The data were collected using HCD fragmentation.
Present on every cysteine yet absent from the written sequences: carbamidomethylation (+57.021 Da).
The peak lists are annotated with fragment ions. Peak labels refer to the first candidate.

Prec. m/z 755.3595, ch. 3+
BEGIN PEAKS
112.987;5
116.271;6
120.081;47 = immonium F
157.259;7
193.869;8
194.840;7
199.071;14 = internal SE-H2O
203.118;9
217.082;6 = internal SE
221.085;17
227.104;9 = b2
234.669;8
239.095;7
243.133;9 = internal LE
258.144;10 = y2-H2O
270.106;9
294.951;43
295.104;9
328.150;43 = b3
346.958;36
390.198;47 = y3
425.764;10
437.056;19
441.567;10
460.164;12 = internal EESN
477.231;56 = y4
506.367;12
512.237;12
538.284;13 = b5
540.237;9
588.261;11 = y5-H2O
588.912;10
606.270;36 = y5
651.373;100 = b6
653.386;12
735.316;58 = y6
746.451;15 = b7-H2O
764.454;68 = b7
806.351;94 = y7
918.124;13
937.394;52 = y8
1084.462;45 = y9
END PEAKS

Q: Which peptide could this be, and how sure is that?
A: PETPLLLEASEFMAEESNEK [99%]